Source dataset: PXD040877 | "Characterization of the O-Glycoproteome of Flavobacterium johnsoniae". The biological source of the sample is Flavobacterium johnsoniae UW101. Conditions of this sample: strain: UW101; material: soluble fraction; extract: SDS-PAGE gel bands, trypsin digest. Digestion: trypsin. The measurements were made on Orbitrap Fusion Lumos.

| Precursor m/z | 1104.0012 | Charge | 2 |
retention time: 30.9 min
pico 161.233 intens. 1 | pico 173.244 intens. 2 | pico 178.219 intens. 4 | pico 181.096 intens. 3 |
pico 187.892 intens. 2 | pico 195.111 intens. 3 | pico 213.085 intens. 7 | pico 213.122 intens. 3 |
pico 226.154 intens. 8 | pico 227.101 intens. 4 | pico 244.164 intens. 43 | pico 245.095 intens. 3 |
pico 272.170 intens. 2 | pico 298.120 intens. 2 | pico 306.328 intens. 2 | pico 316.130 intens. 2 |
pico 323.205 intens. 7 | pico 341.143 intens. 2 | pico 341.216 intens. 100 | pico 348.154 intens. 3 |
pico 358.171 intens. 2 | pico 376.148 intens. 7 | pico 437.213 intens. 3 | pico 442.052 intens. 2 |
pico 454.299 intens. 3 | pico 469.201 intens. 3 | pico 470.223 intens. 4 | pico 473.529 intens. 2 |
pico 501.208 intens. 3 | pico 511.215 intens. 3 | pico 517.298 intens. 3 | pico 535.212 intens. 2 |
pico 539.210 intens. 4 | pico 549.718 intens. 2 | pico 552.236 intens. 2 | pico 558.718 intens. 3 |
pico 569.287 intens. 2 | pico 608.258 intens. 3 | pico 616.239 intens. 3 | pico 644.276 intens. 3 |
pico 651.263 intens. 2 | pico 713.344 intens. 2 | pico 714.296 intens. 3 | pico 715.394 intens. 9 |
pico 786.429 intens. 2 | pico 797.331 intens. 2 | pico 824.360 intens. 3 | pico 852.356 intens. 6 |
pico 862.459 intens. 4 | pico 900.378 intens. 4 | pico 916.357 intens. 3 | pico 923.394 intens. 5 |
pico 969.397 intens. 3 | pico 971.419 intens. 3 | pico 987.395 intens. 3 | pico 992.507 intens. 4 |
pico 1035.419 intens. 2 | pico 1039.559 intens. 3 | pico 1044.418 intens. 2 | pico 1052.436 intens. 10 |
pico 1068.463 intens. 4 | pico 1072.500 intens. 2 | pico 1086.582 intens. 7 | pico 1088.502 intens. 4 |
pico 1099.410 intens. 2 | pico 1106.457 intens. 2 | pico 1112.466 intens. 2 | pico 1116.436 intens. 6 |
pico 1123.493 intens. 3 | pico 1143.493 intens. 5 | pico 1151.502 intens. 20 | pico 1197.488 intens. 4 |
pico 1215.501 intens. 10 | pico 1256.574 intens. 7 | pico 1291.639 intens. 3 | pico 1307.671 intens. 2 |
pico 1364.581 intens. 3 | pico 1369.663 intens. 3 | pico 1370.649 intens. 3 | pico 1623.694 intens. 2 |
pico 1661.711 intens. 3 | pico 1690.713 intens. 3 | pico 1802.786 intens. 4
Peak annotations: 244.164 (y2 +PK); 341.216 (y3 +P); 454.299 (y4 +L); 992.507 (y8); 1291.639 (y11 +AEV); 245.095 (b2 +M(+15.99)P); 316.130 (b3 +A); 616.239 (b6 +GNE); 916.357 (b8 +YH); 987.395 (b9 +A); 1116.436 (b10 +E); 558.718 (b10²⁺); 1215.501 (b11 +V); 608.258 (b11²⁺); 714.296 (b13²⁺ +PD); 226.154 (y2-H2O); 323.205 (y3-H2O); 181.096 (b2-CH4SO); 298.120 (b3-H2O); 552.236 (b6-CH4SO); 852.356 (b8-CH4SO); 923.394 (b9-CH4SO); 969.397 (b9-H2O); 1052.436 (b10-CH4SO); 1099.410 (b10-NH3); 549.718 (b10-H2O²⁺); 1151.502 (b11-CH4SO); 1197.488 (b11-H2O); 1802.786 (b16-CH4SO); 195.111 (internal-PP); 213.085 (internal-PD); 376.148 (internal-PDY); 437.213 (internal-HAEV); 469.201 (internal-PAGNE); 501.208 (internal-EYHA); 539.210 (internal-PDYY)
Proposed peptide: M(+15.99)PAGNEYHAEVPDYYLPPK, probability 0.99
PTMs: oxidation on M1
Molecular formula: C101H143N23O31S
Share of listed intensity explained: 68%
Bond coverage: 11 of 18
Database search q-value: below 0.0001
From protein: NADH-quinone oxidoreductase subunit D (nuoD, A5FKI7)
Location: 299-317
Residues whose order the peaks leave open: M1-P2, G4-E6, Y7-H8, P12-D13, P18-K19